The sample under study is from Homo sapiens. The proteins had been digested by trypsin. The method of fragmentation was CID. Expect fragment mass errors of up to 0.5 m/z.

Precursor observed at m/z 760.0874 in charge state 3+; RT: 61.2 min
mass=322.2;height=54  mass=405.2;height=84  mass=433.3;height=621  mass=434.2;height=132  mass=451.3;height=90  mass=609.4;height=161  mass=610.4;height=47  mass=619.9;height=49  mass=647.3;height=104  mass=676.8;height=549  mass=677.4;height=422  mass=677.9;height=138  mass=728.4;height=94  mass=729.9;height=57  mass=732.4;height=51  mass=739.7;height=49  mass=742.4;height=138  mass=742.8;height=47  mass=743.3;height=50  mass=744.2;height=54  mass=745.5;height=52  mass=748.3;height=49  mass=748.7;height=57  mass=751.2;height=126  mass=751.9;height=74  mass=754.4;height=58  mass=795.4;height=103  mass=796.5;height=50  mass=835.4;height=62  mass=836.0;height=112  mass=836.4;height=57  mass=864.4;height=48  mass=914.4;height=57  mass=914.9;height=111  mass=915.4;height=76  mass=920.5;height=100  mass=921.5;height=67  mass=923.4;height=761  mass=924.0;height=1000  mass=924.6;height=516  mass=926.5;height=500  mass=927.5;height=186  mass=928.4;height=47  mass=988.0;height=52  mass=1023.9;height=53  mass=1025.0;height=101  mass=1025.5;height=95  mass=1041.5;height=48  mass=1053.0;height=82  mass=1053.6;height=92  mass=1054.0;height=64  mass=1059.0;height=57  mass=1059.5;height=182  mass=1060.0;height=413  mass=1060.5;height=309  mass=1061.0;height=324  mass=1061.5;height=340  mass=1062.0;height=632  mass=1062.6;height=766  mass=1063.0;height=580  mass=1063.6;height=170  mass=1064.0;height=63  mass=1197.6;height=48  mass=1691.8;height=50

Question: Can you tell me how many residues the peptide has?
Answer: Number of residues: 15.

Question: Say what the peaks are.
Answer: {"451.3": "y1 +K(+304.21)", "609.4": "y3 +GT", "795.4": "y5 +GE", "926.5": "y6 +M", "1041.5": "y7 +D", "924.0": "y14++", "433.3": "b1 +(+304.21)-Q", "676.8": "b9++", "742.4": "b10++ +M", "835.4": "b12++ +GE", "405.2": "a1", "754.4": "parent-H2O+++", "434.2": "b1 13C", "796.5": "y5 13C", "927.5": "y6 13C"}

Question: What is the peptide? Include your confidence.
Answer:
1) (+304.21)-QPPPRPFLDMGEGTK(+304.21) | 99%